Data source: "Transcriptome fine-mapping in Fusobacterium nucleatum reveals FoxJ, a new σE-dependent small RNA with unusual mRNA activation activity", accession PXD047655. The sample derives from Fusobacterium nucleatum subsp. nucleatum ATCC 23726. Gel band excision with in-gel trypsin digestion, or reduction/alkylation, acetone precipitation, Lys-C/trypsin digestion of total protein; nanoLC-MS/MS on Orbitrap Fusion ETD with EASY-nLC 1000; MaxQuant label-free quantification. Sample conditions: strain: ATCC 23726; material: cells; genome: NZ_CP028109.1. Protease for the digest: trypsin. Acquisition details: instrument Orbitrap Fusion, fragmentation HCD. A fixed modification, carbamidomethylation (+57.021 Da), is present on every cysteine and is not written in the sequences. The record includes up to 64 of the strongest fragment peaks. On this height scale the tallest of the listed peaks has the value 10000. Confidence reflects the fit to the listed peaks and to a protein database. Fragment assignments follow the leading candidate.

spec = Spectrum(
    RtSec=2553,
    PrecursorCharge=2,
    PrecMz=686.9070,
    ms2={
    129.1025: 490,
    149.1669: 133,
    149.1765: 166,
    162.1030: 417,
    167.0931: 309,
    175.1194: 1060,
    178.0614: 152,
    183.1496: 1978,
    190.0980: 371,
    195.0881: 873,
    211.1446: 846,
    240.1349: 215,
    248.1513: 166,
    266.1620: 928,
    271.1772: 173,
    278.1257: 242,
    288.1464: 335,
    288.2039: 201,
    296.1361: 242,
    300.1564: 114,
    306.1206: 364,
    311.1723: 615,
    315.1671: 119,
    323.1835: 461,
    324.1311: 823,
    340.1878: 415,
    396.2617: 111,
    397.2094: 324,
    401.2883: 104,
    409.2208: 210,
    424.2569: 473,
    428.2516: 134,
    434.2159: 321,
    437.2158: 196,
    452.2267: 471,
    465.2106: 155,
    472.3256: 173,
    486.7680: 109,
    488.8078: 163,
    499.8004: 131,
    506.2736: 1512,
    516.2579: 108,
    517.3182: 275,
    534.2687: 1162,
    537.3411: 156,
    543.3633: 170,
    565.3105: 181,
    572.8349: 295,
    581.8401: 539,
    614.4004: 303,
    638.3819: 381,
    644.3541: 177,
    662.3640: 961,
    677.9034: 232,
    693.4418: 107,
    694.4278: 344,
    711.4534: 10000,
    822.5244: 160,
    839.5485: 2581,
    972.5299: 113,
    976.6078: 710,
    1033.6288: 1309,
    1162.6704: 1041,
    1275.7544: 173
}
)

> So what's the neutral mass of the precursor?
M = (m/z − 1.00728) × 2 = 1371.799 Da.

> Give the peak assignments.
| m/z | ion |
|---|---|
| 175.1194 | y1 |
| 288.2039 | y2 |
| 401.2883 | y3 |
| 472.3256 | y4 |
| 543.3633 | y5 |
| 614.4004 | y6 |
| 711.4534 | y7 |
| 839.5485 | y8 |
| 976.6078 | y9 |
| 488.8078 | y9++ |
| 1033.6288 | y10 |
| 517.3182 | y10++ |
| 1162.6704 | y11 |
| 581.8401 | y11++ |
| 1275.7544 | y12 |
| 638.3819 | y12++ |
| 211.1446 | b2 |
| 340.1878 | b3 |
| 397.2094 | b4 |
| 534.2687 | b5 |
| 662.3640 | b6 |
| 972.5299 | b10 |
| 486.7680 | b10++ |
| 271.1772 | y2-NH3 |
| 694.4278 | y7-NH3 |
| 822.5244 | y8-NH3 |
| 572.8349 | y11-H2O++ |
| 516.2579 | b5-H2O |
| 644.3541 | b6-H2O |
| 183.1496 | a2 |
| 506.2736 | a5 |
| 677.9034 | precursor-H2O++ |
| 167.0931 | int(GH-CO) |
| 195.0881 | int(GH) |
| 240.1349 | int(PAA) |
| 266.1620 | int(HK) |
| 300.1564 | int(IEG) |
| 306.1206 | int(EGH-H2O) |
| 311.1723 | int(PAAA) |
| 323.1835 | int(GHK) |
| 324.1311 | int(EGH) |
| 424.2569 | int(PAAAI) |
| 437.2158 | int(IEGH) |
| 452.2267 | int(EGHK) |
| 537.3411 | int(PAAAIL) |

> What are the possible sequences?
PIEGHKPAAAILR
Conf.: near certain
Lower-ranked matches: none found